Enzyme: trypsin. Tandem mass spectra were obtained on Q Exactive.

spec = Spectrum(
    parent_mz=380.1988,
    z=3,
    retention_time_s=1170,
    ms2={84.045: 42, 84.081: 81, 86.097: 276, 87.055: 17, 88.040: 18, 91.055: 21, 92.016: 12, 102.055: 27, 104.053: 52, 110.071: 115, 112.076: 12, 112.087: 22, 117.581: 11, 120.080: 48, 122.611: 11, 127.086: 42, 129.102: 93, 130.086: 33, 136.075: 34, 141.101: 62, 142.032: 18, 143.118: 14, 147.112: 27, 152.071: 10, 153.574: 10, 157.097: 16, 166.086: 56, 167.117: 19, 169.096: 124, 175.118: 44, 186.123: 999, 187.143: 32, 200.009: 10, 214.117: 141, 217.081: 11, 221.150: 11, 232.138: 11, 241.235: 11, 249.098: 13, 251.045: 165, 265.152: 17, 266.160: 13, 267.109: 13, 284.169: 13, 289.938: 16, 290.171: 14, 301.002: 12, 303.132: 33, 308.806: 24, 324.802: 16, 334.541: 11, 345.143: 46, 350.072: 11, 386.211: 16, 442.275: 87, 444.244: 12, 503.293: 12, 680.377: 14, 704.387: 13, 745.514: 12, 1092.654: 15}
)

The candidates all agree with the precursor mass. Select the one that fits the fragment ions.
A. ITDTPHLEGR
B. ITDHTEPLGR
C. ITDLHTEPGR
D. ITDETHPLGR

D, peptide ITDETHPLGR. Per candidate, the matched b and y ions number 2 for A, 3 for B, 2 for C and 5 for D.

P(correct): 98%
Annotation: 175.118 y1 | 232.138 y2 | 442.275 y4 | 290.171 y5^2 | 680.377 y6 | 187.143 a2 | 84.045 Imm-E-H2O | 86.097 Imm-L/I | 88.040 Imm-D | 102.055 Imm-E | 110.071 Imm-H | 112.087 Imm-R-NH3